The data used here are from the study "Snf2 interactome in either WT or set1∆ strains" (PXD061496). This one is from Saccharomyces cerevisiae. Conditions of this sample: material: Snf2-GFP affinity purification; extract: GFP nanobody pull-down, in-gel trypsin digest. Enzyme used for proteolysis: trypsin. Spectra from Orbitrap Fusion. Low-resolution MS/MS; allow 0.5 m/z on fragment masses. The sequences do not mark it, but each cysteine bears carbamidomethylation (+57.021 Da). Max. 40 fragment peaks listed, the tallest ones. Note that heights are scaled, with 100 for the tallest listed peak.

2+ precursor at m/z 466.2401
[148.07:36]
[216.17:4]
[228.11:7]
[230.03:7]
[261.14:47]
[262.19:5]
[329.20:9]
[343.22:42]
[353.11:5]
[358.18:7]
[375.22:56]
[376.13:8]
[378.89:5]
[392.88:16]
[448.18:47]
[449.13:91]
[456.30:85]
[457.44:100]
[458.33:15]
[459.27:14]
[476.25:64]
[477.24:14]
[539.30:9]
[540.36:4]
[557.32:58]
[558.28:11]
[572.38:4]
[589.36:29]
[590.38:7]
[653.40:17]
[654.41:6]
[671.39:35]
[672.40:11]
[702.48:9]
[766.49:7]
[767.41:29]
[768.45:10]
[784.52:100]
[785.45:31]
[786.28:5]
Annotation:
ion	m/z
y1 +E	148.07
y2 +L	261.14
y3 +N	375.22
y4 +T	476.25
y5 +L	589.36
y6 +I	702.48
b2 +ND	230.03
b3 +I	343.22
b4 +L	456.30
b5 +T	557.32
b6 +N	671.39
b7 +L	784.52
y3-NH3	358.18
y5-NH3	572.38
b5-H2O	539.30
b6-H2O	653.40
b7-H2O	766.49
b7-NH3	767.41
prec-H2O++	457.44
y3 isotope	376.13
y4 isotope	477.24
b5 isotope	558.28
y5 isotope	590.38
b6 isotope	672.40
b7-NH3 isotope	768.45
b7 isotope	785.45
Best match: NDILTNLE
Assignment confidence: 99%
Modified residues: none
Theoretical neutral mass: 930.4658 Da
Precursor mass error: -0.2 ppm
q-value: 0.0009
Protein: SWI/SNF chromatin-remodeling complex subunit SWI1 (SWI1, P09547)
Position in protein: 1307-1314
Protein's organism: Saccharomyces cerevisiae